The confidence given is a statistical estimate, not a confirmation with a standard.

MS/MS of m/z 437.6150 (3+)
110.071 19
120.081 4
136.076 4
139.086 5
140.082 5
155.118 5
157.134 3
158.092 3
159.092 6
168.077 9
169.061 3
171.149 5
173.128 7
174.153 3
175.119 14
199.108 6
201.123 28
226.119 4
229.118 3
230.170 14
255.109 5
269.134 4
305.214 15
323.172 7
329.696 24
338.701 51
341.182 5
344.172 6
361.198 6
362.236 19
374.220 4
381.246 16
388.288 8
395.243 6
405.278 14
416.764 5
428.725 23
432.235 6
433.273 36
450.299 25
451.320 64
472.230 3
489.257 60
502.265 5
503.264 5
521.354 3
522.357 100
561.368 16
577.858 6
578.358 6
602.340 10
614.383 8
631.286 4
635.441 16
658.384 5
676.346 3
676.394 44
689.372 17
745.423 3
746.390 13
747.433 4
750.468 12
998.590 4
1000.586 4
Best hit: GAK[+304.2071]DIAK[+304.2071]
Probability: 75%
Other candidates: none found
Fragment matches: 305.214 cleaved tag, 329.696 b4-H2O^2+, 338.701 b4^2+, 395.243 b5^2+, 451.320 y1, 522.357 y2, 561.368 b3, 635.441 y3, 658.384 b4-H2O, 676.394 b4, 750.468 y4

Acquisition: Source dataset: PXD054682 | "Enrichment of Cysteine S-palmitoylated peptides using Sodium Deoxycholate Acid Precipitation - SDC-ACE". Species in the dataset: Acyrthosiphon pisum and Mus musculus. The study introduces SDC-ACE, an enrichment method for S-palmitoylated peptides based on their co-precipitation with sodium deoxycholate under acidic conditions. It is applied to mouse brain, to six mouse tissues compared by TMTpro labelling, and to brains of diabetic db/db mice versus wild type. Conditions of this sample: material: tissue membrane protein fraction (pooled TMT mix of six tissues); tmt channels: kidney, heart, brain, liver, brown adipose tissue, white adipose tissue (2 replicates each), tissue mixture; extract: SDC-ACE enriched de-palmitoylated peptides; method: TMTpro labelling, high pH RP fractionation, Orbitrap Exploris 480, HCD; fraction: high pH fraction 04. enzyme=trypsin. The fragmentation method was HCD.